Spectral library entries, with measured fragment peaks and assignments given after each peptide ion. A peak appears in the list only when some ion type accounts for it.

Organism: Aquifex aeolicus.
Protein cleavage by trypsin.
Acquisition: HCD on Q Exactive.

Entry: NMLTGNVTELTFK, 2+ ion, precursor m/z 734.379
187.144 5 "internal LT-CO"
215.139 11 "internal LT"
218.095 76 "a2"
229.064 7 "b2-NH3"
246.090 68 "b2"
273.119 4 "internal TGN"
294.181 11 "y2"
331.179 3 "a3"
341.163 5 "b3-H2O"
342.147 8 "b3-NH3"
359.174 47 "b3"
372.186 4 "internal TGNV"
395.228 17 "y3"
443.196 3 "b4-NH3"
460.222 6 "b4"
508.313 16 "y4"
602.831 4 "y11-H2O²⁺"
637.355 9 "y5"
738.402 32 "y6"
837.472 13 "y7"
951.512 13 "y8"
991.514 3 "y9-NH3"
1008.534 55 "y9"
1091.572 6 "y10-H2O"
1092.560 6 "y10-NH3"
1109.582 100 "y10"
1204.659 7 "y11-H2O"
1205.648 6 "y11-NH3"
1222.665 52 "y11"
Confidence: high, 99%

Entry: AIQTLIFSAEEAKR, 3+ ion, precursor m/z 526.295
157.134 100 "a2"
159.076 7 "internal SA"
175.119 26 "y1"
185.128 26 "b2"
187.144 21 "internal TL-CO"
197.128 8 "internal TL-H2O"
199.181 19 "internal LI-CO"
212.103 13 "internal QT-H2O"
215.139 34 "internal TL"
227.175 9 "internal LI"
230.114 16 "internal QT"
233.164 11 "internal IF-CO"
242.149 5 "internal IQ"
261.159 6 "internal IF"
308.162 6 "y5-NH3²⁺"
313.187 7 "b3"
325.188 11 "internal IQT-H2O"
328.225 6 "internal TLI"
343.197 15 "internal IQT"
352.190 6 "y6²⁺"
374.249 9 "y3"
395.705 13 "y7²⁺"
469.240 28 "y8²⁺"
503.292 14 "y4"
516.777 5 "y9-H2O²⁺"
582.328 13 "y10²⁺"
632.335 17 "y5"
632.853 7 "y11²⁺"
687.871 20 "y12-H2O²⁺"
688.367 21 "y12-NH3²⁺"
696.877 6 "y12²⁺"
703.373 28 "y6"
790.405 71 "y7"
937.473 87 "y8"
1050.555 34 "y9"
1163.640 12 "y10"
Confidence: high, 99%

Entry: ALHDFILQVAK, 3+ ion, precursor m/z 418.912
157.134 11 "a2"
200.139 14 "y2-H2O"
201.124 9 "y2-NH3"
218.151 52 "y2"
228.134 11 "internal QV"
242.150 36 "internal LQ"
251.150 8 "internal LH"
253.092 29 "internal HD"
299.172 10 "internal QVA"
304.175 8 "b3-H2O"
317.218 51 "y3"
322.187 24 "b3"
341.219 11 "internal LQV"
400.163 12 "internal HDF"
427.266 38 "y4-H2O"
428.250 54 "y4-NH3"
437.214 63 "b4"
445.278 50 "y4"
513.249 8 "internal LHDF"
556.285 36 "a5"
558.364 69 "y5"
584.283 100 "b5"
669.375 17 "a6"
697.363 72 "b6"
Confidence: high, 99%

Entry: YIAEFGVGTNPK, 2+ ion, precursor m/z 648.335
157.133 2 "internal IA-CO"
173.092 3 "internal AE-CO"
185.128 3 "internal IA"
201.087 7 "internal AE"
226.155 3 "y2-H2O"
244.165 10 "y2"
249.160 100 "a2"
277.155 35 "b2"
314.172 3 "internal IAE"
341.182 3 "y3-NH3"
348.154 2 "internal AEF"
348.192 13 "b3"
358.208 6 "y3"
405.176 2 "internal AEFG"
410.223 2 "y8²⁺"
459.254 3 "y4"
477.235 4 "b4"
498.265 1 "y5-H2O"
499.252 2 "y5-NH3"
516.277 25 "y5"
615.347 7 "y6"
655.339 1 "y7-NH3"
672.367 33 "y7"
801.427 1 "y8-H2O"
802.411 1 "y8-NH3"
819.435 40 "y8"
930.463 4 "y9-H2O"
948.478 23 "y9"
1001.498 5 "y10-H2O"
1019.514 90 "y10"
1132.599 4 "y11"
Confidence: high, 99%

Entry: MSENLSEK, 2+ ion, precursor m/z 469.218
189.087 2 "internal SE-CO"
191.085 19 "a2"
199.071 2 "internal SE-H2O"
200.139 2 "internal NL-CO"
201.069 4 "b2-H2O"
217.082 4 "internal SE"
219.080 11 "b2"
228.135 2 "internal NL"
244.094 2 "internal EN"
258.146 5 "y2-H2O"
276.156 6 "y2"
297.155 1 "internal NLS-H2O"
313.115 2 "internal SEN-H2O"
315.166 1 "internal NLS"
330.112 3 "b3-H2O"
331.125 8 "internal SEN"
339.167 2 "internal ENL-H2O"
345.177 1 "y3-H2O"
357.177 1 "internal ENL"
363.187 21 "y3"
394.690 3 "y7-H2O²⁺"
444.211 5 "internal SENL"
458.262 1 "y4-H2O"
460.216 1 "prec-H2O²⁺"
476.272 8 "y4"
573.287 3 "y5-NH3"
590.316 19 "y5"
701.345 6 "y6-H2O"
719.357 28 "y6"
788.374 7 "y7-H2O"
806.389 100 "y7"
Confidence: high, 99%

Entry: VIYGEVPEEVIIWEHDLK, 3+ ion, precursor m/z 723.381
185.165 100 "a2"
213.160 44 "b2"
260.197 16 "y2"
286.140 13 "internal GEV"
350.134 67 "internal YGE"
356.145 27 "internal PEE"
449.203 17 "internal YGEV"
455.213 24 "internal EVPE"
512.284 13 "y4"
641.333 14 "y5"
754.395 60 "y12²⁺"
803.927 8 "y13²⁺"
827.403 40 "y6"
940.492 34 "y7"
969.976 12 "y16-NH3²⁺"
978.488 8 "y16²⁺"
1053.572 27 "y8"
1152.648 13 "y9"
1281.675 12 "y10"
1410.726 8 "y11"
1507.775 81 "y12"
Confidence: high, 99%